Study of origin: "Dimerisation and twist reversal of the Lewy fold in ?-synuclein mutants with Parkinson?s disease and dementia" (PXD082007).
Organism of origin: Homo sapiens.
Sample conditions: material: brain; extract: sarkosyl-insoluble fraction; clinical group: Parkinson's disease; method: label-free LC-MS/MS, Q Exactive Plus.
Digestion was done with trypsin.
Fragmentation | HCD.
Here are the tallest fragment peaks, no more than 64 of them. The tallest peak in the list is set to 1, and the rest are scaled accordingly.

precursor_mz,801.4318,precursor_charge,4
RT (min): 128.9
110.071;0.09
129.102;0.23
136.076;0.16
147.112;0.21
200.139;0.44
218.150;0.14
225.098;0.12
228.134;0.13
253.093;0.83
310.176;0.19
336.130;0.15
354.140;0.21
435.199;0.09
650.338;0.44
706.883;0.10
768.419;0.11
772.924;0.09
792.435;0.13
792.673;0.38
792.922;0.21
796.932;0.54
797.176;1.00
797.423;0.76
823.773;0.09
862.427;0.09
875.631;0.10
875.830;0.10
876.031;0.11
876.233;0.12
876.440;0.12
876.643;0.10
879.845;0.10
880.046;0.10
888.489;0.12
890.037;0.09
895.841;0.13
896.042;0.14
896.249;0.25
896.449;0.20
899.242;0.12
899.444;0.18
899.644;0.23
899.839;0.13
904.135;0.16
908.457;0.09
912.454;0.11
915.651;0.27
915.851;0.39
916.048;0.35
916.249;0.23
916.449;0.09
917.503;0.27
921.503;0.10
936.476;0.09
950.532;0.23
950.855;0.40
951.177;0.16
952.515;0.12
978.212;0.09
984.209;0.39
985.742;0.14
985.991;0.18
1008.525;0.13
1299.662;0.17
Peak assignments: 110.071 Imm-H; 129.102 y1-H2O; 136.076 Imm-Y; 147.112 y1; 200.139 y2-H2O; 218.150 y2; 225.098 a2; 228.134 GLG internal; 253.093 b2; 336.130 b3-H2O; 354.140 b3; 435.199 b4-H2O; 650.338 y13²⁺; 706.883 y14²⁺; 796.932 prec-H2O⁴⁺; 797.176 prec-NH3⁴⁺; 797.423 prec-NH3⁴⁺ iso1; 888.489 y27³⁺; 917.503 y28³⁺; 921.503 y9; 950.532 y29³⁺; 952.515 b19²⁺; 984.209 y30³⁺; 1008.525 y10; 1299.662 y13
Candidate: DHTVSGNGLGIRIVGGKEIPGHSGEIGAYIAK (90%)
Theoretical neutral mass: 3201.6895 Da; Precursor error: +2.7 ppm; Matched intensity: 53%; Bond coverage: 10 of 31; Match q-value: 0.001; From protein: Protein piccolo (PCLO, Q9Y6V0); Species: Homo sapiens